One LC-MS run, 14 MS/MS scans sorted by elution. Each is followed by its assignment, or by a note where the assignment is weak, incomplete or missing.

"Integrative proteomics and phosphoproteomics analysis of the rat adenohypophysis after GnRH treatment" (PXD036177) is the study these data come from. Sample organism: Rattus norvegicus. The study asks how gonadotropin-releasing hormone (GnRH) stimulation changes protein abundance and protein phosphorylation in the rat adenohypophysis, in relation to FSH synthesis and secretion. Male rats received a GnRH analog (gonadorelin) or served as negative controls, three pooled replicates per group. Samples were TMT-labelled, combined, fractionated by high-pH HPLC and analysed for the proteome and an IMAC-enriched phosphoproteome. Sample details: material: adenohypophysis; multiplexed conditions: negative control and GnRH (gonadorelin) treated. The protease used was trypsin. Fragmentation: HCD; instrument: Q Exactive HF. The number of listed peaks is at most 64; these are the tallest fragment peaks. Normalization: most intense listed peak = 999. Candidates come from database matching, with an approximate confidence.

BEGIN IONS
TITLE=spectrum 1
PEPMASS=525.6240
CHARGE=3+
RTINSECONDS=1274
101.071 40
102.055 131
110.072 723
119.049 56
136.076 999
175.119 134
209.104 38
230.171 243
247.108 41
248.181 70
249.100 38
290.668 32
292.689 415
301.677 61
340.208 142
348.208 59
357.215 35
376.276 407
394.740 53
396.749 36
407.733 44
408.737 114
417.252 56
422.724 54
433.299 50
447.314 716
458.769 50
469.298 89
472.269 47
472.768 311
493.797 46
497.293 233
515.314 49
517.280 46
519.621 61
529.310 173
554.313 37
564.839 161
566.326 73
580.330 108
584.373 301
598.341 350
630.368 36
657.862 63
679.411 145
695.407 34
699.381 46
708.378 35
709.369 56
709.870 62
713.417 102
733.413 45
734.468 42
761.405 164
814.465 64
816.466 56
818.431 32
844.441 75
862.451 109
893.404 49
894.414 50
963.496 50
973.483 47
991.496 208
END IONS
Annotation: y(1) +K(+229.16) at 376.276, y(2) +A at 447.314, y(3) +H at 584.373, y(3)++ at 292.689, y(4) +E at 713.417, y(4)++ at 357.215, y(5) +T at 814.465, y(5)++ at 407.733, b(3) +(+229.16)-D(-18.01)AV at 497.293, b(4) +T at 598.341, b(5) +Y at 761.405, b(6) +T at 862.451, b(7) +E at 991.496, y(4)-H2O at 695.407, y(4)-H2O++ at 348.208, b(4)-H2O at 580.330, b(6)-H2O at 844.441, b(7)-H2O at 973.483, a(3) at 469.298, a(5) at 733.413, a(7) at 963.496, precursor-H2O+++ at 519.621, int HA at 209.104, imm. E at 102.055, imm. H at 110.072, imm. Y at 136.076, whole tag at 230.171
Best candidate: (+229.16)-D(-18.01)AVTYTEHAK(+229.16), probability 0.85
Error: -0.3 ppm | Taxon: Rattus norvegicus

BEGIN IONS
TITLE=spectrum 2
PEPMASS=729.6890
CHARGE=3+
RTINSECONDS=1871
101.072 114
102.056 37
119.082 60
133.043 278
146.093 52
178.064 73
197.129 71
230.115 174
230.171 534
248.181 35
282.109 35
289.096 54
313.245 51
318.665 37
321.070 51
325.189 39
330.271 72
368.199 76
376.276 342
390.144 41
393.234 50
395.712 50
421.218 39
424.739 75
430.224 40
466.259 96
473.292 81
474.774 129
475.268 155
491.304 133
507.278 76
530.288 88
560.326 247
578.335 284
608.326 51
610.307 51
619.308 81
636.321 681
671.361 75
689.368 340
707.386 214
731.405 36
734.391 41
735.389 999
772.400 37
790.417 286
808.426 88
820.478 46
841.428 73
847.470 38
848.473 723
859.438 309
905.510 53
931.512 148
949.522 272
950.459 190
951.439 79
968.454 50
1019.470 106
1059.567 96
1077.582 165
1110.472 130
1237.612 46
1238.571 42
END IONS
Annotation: y(1) +K(+229.16) at 376.276, y(2) +D at 491.304, y(3) +S at 578.335, y(4) +E(-18.01) at 689.368, y(5) +T at 790.417, y(5)++ at 395.712, y(7) +C(+57.02)C(+57.02) at 1110.472, b(1) +(+229.16)-Y at 393.234, b(2) +N at 507.278, b(3) +E at 636.321, b(4) +V at 735.389, b(5) +L at 848.473, b(6) +T at 949.522, b(7) +Q at 1077.582, b(8) +C(+57.02) at 1237.612, y(2)-H2O at 473.292, y(3)-H2O at 560.326, y(4)-H2O at 671.361, y(5)-H2O at 772.400, b(6)-H2O at 931.512, b(7)-H2O at 1059.567, a(3) at 608.326, a(5) at 820.478, int TQ at 230.115, int QC(+57.02) at 289.096, int C(+57.02)C(+57.02) at 321.070, int TQC(+57.02) at 390.144, imm. Q at 101.072, imm. E at 102.056, imm. C(cam) at 133.043, whole tag at 230.171
Best candidate: (+229.16)-YNEVLTQC(+57.02)C(+57.02)TE(-18.01)SDK(+229.16), probability 0.40; else (+229.16)-YNEVLTQC(+57.02)C(+57.02)T(-18.01)ESDK(+229.16), probability 0.30; else (+229.16)-YNEVLTQC(+57.02)C(+57.02)TES(-18.01)DK(+229.16), probability 0.15
Taxon: Rattus norvegicus

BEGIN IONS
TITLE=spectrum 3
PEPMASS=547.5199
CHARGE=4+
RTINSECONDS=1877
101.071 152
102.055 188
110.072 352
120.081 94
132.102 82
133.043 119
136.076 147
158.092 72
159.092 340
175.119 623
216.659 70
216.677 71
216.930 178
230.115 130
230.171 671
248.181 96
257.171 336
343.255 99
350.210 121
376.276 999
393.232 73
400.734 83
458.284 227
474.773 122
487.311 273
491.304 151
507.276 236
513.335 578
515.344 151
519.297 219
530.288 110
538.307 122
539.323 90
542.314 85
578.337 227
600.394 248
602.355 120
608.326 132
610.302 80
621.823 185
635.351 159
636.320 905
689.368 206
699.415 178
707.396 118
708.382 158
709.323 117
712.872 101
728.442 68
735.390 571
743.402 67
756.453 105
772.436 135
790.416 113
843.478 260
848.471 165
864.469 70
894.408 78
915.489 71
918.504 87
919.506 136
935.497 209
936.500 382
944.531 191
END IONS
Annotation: y(1) +K(+229.16) at 376.276, y(2) +D at 491.304, y(3) +S at 578.337, b(1) +(+229.16)-Y at 393.232, b(2) +N at 507.276, b(3) +E at 636.320, b(4) +V at 735.390, b(5) +L at 848.471, y(4)-H2O at 689.368, y(5)-H2O at 790.416, a(3) at 608.326, a(4) at 707.396, imm. Q at 101.071, imm. E at 102.055, imm. C(cam) at 133.043, imm. Y at 136.076, whole tag at 230.171
Best candidate: (+229.16)-YNEVLT(-18.01)QC(+57.02)C(+57.02)TESDK(+229.16), probability 0.65; else (+229.16)-YNEVLTQC(+57.02)C(+57.02)TE(-18.01)SDK(+229.16), probability 0.10; else (+229.16)-YNEVLTQC(+57.02)C(+57.02)T(-18.01)ESDK(+229.16), probability 0.10
Taxon: Rattus norvegicus

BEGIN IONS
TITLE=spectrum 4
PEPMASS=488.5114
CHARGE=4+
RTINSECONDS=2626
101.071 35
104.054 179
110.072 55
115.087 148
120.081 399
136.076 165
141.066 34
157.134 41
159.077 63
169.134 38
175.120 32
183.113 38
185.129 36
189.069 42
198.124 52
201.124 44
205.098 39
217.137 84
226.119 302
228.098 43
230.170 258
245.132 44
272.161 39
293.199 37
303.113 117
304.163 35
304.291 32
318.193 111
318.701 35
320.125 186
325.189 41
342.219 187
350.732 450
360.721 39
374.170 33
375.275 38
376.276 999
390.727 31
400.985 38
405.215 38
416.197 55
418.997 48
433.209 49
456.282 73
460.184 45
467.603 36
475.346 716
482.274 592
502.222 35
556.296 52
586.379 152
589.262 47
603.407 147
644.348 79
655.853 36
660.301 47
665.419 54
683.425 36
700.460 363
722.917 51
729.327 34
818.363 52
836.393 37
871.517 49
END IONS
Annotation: y(1) +K(+229.16) at 376.276, y(2) +V at 475.346, y(3) +Q at 603.407, y(4) +P at 700.460, y(4)++ at 350.732, y(6) +GN at 871.517, b(2) +FG at 205.098, b(3) +D at 320.125, b(4) +L at 433.209, y(3)-NH3 at 586.379, y(4)-NH3 at 683.425, y(4)-NH3++ at 342.219, b(6)-H2O at 589.262, b(7)-H2O at 660.301, b(9)-H2O at 818.363, a(4) at 405.215, int SA-H2O at 141.066, int AI-CO at 157.134, int SA at 159.077, int LS-H2O at 183.113, int AI at 185.129, int MG at 189.069, int PQ-CO at 198.124, int LS at 201.124, int IM-CO at 217.137, int PQ at 226.119, int IM at 245.132, int SAI at 272.161, int MGN at 303.113, int PQV at 325.189, int IMGN at 416.197, imm. Q at 101.071, imm. M at 104.054, imm. F at 120.081, whole tag at 230.170
Best candidate: FGDLSSASAIMGNPQVK(+229.16), probability 0.99
Error: +4.2 ppm | Taxon: Rattus norvegicus

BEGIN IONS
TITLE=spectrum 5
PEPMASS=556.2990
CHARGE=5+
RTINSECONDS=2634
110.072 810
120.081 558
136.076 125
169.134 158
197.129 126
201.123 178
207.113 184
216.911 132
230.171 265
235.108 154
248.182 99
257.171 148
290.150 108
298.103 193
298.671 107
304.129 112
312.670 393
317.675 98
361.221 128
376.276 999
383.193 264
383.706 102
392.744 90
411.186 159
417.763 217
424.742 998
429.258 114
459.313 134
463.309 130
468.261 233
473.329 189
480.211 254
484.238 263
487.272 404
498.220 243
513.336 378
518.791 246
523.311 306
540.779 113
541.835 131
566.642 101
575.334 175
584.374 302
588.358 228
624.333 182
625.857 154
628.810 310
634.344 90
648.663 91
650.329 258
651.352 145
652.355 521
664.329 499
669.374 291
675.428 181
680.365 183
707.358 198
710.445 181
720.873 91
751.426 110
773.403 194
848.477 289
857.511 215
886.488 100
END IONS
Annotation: no ion series assigned
Best candidate: unknown

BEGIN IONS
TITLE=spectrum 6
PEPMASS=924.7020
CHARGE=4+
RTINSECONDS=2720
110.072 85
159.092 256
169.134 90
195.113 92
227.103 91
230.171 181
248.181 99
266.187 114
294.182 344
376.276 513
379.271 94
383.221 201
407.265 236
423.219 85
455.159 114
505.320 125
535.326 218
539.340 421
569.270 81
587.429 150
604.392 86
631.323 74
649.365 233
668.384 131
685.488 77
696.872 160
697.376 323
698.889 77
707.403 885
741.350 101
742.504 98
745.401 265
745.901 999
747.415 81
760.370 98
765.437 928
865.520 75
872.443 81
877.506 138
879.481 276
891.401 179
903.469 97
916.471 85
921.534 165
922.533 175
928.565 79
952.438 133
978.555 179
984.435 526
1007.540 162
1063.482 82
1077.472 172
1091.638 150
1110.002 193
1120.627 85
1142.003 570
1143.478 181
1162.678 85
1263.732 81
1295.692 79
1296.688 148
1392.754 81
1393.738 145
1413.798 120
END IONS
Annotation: y(1) +K(+229.16) at 376.276, y(2) +Y at 539.340, y(3) +E at 668.384, y(4) +P at 765.437, y(4)++ at 383.221, y(5) +N at 879.481, y(6) +Q at 1007.540, y(7) +I at 1120.627, y(10) +PPV at 1413.798, y(10)++ at 707.403, b(1) +(+229.16)-K(+229.16) at 587.429, b(3)++ +PE at 407.265, b(6)++ +DW(+31.99)D at 631.323, b(8)++ +EE at 760.370, b(10)++ +M(+15.99)D at 891.401, b(12)++ +GE at 984.435, b(13)++ +W at 1077.472, b(14)++ +E at 1142.003, y(10)-NH3++ at 698.889, int PP at 195.113, int PE at 227.103, int PPV at 294.182, int PPVIQ at 535.326, int PPVIQN at 649.365, imm. W at 159.092, whole tag at 230.171
Best candidate: (+229.16)-K(+229.16)PEDW(+31.99)DEEM(+15.99)DGEWEPPVIQNPEYK(+229.16), probability 0.85
Error: +5.3 ppm | Taxon: Rattus norvegicus

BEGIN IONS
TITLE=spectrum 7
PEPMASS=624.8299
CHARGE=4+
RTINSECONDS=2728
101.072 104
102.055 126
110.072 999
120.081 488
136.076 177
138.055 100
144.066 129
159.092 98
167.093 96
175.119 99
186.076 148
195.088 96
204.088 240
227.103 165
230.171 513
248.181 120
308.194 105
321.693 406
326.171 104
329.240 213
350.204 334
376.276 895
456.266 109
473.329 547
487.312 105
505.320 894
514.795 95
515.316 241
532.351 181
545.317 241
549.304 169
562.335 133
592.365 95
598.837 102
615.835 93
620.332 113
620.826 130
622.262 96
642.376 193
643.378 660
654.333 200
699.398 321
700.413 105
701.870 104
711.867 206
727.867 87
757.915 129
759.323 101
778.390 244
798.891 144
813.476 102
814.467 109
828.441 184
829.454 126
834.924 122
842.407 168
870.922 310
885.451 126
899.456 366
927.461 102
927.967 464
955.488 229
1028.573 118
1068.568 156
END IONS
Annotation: y(1) +K(+229.16) at 376.276, y(2) +E at 505.320, y(3) +H at 642.376, y(3)++ at 321.693, y(4) +G at 699.398, y(4)++ at 350.204, y(10)++ at 711.867, y(12)++ +SS at 798.891, y(13)++ +S at 842.407, y(14)++ +G at 870.922, y(15)++ +L at 927.461, b(1) +(+229.16)-V at 329.240, b(2) +W at 515.316, b(3) +Q at 643.378, b(5) +LG at 813.476, y(2)-H2O at 487.312, y(9)-H2O++ at 654.333, precursor-H2O++++ at 620.332, int GH-CO at 167.093, int GH at 195.088, imm. Q at 101.072, imm. E at 102.055, imm. H at 110.072, imm. F at 120.081, imm. W at 159.092, whole tag at 230.171
Best candidate: (+229.16)-VWQLGSSSPNFTLEGHEK(+229.16) with a sodium ion in place of a proton (+21.982 Da); the site is not settled, probability 0.90
Taxon: Rattus norvegicus

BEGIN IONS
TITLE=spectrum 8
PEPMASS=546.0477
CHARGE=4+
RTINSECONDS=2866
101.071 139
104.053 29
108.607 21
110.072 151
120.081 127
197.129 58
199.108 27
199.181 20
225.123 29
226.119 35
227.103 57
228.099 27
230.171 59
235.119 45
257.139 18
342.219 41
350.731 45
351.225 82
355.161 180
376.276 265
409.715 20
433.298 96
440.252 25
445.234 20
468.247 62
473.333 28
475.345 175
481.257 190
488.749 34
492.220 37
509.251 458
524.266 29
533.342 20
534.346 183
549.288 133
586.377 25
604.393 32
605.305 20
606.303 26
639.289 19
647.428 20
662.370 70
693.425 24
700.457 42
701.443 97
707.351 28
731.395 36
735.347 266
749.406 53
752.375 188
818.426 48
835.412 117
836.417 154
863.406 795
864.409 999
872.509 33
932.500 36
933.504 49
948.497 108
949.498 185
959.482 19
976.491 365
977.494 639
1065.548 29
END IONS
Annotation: y(1) +K(+229.16) at 376.276, y(2) +V at 475.345, y(3) +Q(+0.98) at 604.393, y(4) +P at 701.443, y(4)++ at 351.225, y(6) +GN at 872.509, b(3) +(+229.16)-FGD at 549.288, b(4) +L at 662.370, b(5) +S at 749.406, b(9) at 1065.548, y(3)-H2O at 586.377, b(5)-H2O at 731.395, b(6)-H2O at 818.426, b(8)-H2O at 976.491, imm. M at 104.053, imm. F at 120.081, whole tag at 230.171
Best candidate: (+229.16)-FGDLSSASAIMGNPQ(+0.98)VK(+229.16), probability 0.65; else (+229.16)-FGDLSSASAIMGN(+0.98)PQVK(+229.16), probability 0.30
Taxon: Rattus norvegicus

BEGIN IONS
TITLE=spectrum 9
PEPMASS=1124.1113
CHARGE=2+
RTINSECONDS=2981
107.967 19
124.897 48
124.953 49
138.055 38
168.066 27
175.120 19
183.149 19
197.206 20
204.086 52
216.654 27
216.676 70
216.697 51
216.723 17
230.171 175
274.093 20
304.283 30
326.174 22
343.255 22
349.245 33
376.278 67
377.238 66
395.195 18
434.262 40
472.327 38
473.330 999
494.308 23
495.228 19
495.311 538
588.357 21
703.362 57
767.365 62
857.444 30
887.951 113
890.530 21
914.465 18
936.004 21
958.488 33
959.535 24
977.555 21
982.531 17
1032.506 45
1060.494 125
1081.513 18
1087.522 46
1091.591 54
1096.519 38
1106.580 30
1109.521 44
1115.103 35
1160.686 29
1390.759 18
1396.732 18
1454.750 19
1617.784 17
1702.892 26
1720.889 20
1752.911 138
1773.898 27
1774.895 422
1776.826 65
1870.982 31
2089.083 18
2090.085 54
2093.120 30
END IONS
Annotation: y(1) +K(+229.16) at 376.278, y(2) +P at 473.330, y(9) at 1160.686, y(11) +TE at 1390.759, y(15) at 1870.982, y(15)++ at 936.004, b(1) +(+229.16)-F at 377.238, b(2) +G at 434.262, b(5) +PYY at 857.444, b(6) +T at 958.488, b(7) +E at 1087.522, b(10) +PVI at 1396.732, b(14) at 1774.895, a(1) at 349.245, precursor-H2O++ at 1115.103, int EPV at 326.174, whole tag at 230.171
Best candidate: (+229.16)-FGPYYTEPVIAGLDPK(+229.16), carrying a sodium ion in place of a proton (+21.982 Da) at an undetermined site, probability 0.90

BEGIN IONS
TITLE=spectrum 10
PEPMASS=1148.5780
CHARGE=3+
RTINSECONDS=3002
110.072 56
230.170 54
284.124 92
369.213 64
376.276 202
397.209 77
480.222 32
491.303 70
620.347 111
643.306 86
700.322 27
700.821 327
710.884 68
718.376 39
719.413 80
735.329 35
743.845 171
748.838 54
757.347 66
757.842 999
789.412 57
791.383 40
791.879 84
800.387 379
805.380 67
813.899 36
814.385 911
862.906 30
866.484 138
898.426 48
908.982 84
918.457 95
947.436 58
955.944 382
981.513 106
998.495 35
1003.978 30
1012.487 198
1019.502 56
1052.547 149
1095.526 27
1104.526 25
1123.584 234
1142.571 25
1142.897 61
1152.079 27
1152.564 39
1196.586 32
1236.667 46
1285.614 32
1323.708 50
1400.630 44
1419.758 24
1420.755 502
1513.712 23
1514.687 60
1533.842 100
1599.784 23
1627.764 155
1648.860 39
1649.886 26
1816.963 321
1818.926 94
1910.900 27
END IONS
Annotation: y(1) +K(+229.16) at 376.276, y(2) +D at 491.303, y(3) +E at 620.347, y(4) +V at 719.413, y(5) +F at 866.484, y(6) +D at 981.513, y(7) +A at 1052.547, y(8) +A at 1123.584, y(9) +I at 1236.667, y(10) +S at 1323.708, y(11) +P at 1420.755, y(11)++ at 710.884, y(12) +L at 1533.842, y(13) +D at 1648.860, y(15) +PA at 1816.963, y(15)++ at 908.982, b(4) at 718.376, b(5) +A at 789.412, b(6) +E at 918.457, b(7) +T at 1019.502, b(9) +EH at 1285.614, b(9)++ at 643.306, b(10) +D at 1400.630, b(10)++ at 700.821, b(11) +N at 1514.687, b(11)++ at 757.842, b(12) +I at 1627.764, b(12)++ at 814.385, b(13)++ +P at 862.906, b(14)++ +A at 898.426, b(15)++ +D at 955.944, b(16)++ +L at 1012.487, b(18)++ +PS at 1104.526, b(20)++ +IA at 1196.586, b(11)-H2O++ at 748.838, b(12)-H2O++ at 805.380, b(15)-NH3++ at 947.436, b(16)-NH3++ at 1003.978, b(18)-H2O++ at 1095.526, b(19)-NH3++ at 1152.564, precursor-H2O+++ at 1142.571, precursor-NH3+++ at 1142.897, int PAD at 284.124, int PSIA at 369.213, int IPAD at 397.209, int HDNI at 480.222, imm. H at 110.072, whole tag at 230.170
Best candidate: (+229.16)-SQC(+57.02)LAETEHDNIPADLPSIAADFVEDK(+229.16), probability 0.75

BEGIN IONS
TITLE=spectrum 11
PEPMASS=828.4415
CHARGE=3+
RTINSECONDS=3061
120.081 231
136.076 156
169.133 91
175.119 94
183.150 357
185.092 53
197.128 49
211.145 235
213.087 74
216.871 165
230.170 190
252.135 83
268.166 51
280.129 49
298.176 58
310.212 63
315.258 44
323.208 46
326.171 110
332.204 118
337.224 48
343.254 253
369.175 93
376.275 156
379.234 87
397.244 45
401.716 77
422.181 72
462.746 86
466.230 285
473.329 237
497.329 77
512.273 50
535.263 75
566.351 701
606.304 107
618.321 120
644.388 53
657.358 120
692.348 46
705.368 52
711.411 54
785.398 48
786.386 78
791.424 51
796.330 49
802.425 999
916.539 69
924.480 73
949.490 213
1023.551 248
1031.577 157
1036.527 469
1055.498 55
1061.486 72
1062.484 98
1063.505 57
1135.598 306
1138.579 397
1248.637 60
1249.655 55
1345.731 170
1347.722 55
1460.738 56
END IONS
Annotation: y(1) +R at 175.119, y(3) +SC(+57.02) at 422.181, y(4) +L at 535.263, y(5) +A at 606.304, y(6) +V at 705.368, y(7) +P at 802.425, y(7)++ at 401.716, y(8) +F at 949.490, y(9) +S at 1036.527, y(10) +V at 1135.598, y(12) +PI at 1345.731, b(1) +(+229.16)-L at 343.254, b(3) +PG at 497.329, b(4) +C(+57.02) at 657.358, b(7) +PP(+15.99)G at 924.480, b(8) +V at 1023.551, b(9) +D at 1138.579, y(7)-NH3 at 785.398, a(1) at 315.258, int PV-CO at 169.133, int PI-CO at 183.150, int DP-CO at 185.092, int PV at 197.128, int PI at 211.145, int DP at 213.087, int PVA at 268.166, int PIV at 310.212, int DPI at 326.171, int GVDP at 369.175, int PIVS at 397.244, imm. F at 120.081, whole tag at 230.170
Best candidate: (+229.16)-LPGC(+57.02)PP(+15.99)GVDPIVSFPVALSC(+57.02)R, probability 0.70

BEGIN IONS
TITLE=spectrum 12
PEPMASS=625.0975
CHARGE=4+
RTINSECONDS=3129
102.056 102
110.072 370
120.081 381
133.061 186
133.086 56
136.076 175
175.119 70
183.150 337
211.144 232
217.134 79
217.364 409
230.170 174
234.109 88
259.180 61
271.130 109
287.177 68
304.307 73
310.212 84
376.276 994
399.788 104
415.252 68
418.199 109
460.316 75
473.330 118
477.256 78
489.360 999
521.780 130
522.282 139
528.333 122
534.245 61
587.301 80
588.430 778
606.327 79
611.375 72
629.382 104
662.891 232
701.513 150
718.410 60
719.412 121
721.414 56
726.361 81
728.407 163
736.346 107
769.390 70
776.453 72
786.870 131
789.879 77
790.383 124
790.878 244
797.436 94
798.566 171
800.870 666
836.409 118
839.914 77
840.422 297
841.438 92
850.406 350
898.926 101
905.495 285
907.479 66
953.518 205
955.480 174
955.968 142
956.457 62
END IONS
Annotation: y(1) +K(+229.16) at 376.276, y(2) +I at 489.360, y(3) +V at 588.430, y(4) +I at 701.513, y(5) +P at 798.566, y(5)++ at 399.788, y(9)++ at 662.891, y(10)++ +M at 728.407, b(2) +(+229.16)-AN at 415.252, b(3) +I at 528.333, b(4) +T at 629.382, b(5) +F at 776.453, b(6) +E at 905.495, b(7)++ +H at 521.780, b(8)++ +M at 587.301, b(10)++ +FE(+21.98) at 736.346, b(11)++ +E at 800.870, b(12)++ +V at 850.406, b(13)++ +P at 898.926, b(14)++ +I at 955.480, y(10)-H2O++ at 719.412, b(4)-H2O at 611.375, int PI-CO at 183.150, int PI at 211.144, int VPI at 310.212, imm. E at 102.056, imm. H at 110.072, imm. F at 120.081, whole tag at 230.170, b(7)++ isotope at 522.282
Best candidate: (+229.16)-ANITFEHMFEEVPIVIK(+229.16) with a sodium ion in place of a proton (+21.982 Da) (unlocalised), probability 0.90
Taxon: Rattus norvegicus

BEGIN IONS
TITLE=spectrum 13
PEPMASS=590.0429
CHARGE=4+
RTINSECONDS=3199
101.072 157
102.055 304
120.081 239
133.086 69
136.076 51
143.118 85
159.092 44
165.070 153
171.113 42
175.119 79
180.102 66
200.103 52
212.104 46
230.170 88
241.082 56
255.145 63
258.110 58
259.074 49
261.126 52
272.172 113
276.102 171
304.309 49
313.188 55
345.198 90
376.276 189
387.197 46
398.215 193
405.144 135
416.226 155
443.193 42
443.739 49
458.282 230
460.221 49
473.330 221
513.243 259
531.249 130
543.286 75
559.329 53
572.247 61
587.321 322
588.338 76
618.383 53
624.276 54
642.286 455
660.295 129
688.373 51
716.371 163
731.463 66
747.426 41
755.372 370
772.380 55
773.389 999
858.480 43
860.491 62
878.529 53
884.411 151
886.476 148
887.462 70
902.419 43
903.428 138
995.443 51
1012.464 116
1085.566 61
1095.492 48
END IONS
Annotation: y(1) +R at 175.119, y(2) +P at 272.172, y(4) +GS at 416.226, y(5) +D(-18.01) at 513.243, y(6) +E at 642.286, y(7) +L at 755.372, y(8) +E at 884.411, y(9) +Q at 1012.464, b(1) +(+229.16)-D at 345.198, b(2) +L at 458.282, b(3) +E at 587.321, b(4) +E at 716.371, b(5) +G at 773.389, b(6) +I at 886.476, b(8) +QA at 1085.566, y(2)-NH3 at 255.145, y(4)-H2O at 398.215, y(4)-NH3++ at 200.103, y(6)-H2O at 624.276, y(9)-NH3 at 995.443, a(3) at 559.329, a(4) at 688.373, a(6) at 858.480, int GI-CO at 143.118, int GI at 171.113, int QE at 258.110, int LM(+15.99) at 261.126, int M(+15.99)Q at 276.102, int IQA at 313.188, int M(+15.99)QE at 405.144, int QALM(+15.99) at 460.221, imm. Q at 101.072, imm. E at 102.055, whole tag at 230.170
Best candidate: (+229.16)-DLEEGIQALM(+15.99)QELED(-18.01)GSPR, probability 0.35; else (+229.16)-DLEEGIQALM(+15.99)QELE(-18.01)DGSPR, probability 0.30; else (+229.16)-DLEEGIQALM(+15.99)QELEDGS(-18.01)PR, probability 0.20
Taxon: Rattus norvegicus

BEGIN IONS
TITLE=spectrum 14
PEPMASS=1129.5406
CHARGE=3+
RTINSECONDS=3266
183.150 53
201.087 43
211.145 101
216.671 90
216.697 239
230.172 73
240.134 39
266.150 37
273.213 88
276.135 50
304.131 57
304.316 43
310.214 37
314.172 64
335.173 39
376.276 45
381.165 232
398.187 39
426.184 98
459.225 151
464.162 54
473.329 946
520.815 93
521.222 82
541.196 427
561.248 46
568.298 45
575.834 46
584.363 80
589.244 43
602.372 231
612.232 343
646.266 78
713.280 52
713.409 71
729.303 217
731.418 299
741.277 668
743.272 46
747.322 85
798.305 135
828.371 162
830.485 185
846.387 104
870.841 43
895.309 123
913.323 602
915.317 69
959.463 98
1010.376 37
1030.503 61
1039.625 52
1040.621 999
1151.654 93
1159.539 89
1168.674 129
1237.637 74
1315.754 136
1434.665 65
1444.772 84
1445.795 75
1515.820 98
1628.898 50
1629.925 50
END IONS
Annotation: y(1) +K(+229.16) at 376.276, y(2) +P at 473.329, y(3) +E at 602.372, y(4) +E at 731.418, y(5) +V at 830.485, y(7) +PL at 1040.621, y(7)++ at 520.815, y(8) +Q at 1168.674, y(9) +F at 1315.754, y(11) +AE at 1515.820, y(12) +L at 1628.898, y(20)++ at 1237.637, b(1) +(+229.16)-C(+47.98) at 381.165, b(2) +C(+57.02) at 541.196, b(3) +A at 612.232, b(4) +E at 741.277, b(5) +G at 798.305, b(6) +D at 913.323, b(7) +P at 1010.376, y(3)-H2O at 584.363, y(4)-H2O at 713.409, y(8)-NH3 at 1151.654, y(8)-H2O++ at 575.834, b(6)-H2O at 895.309, a(4) at 713.280, int PL-CO at 183.150, int AE at 201.087, int PL at 211.145, int PPA at 266.150, int FQ at 276.135, int PLV at 310.214, int LAE at 314.172, int PPAC(+57.02) at 426.184, int PLVEE at 568.298, int PPAC(+57.02)Y at 589.244, int PPAC(+57.02)YG at 646.266, whole tag at 230.172
Best candidate: (+229.16)-C(+47.98)C(+57.02)AEGDPPAC(+57.02)YGTVLAEFQPLVEEPK(+229.16), probability 0.90
Error: +2.3 ppm | Taxon: Rattus norvegicus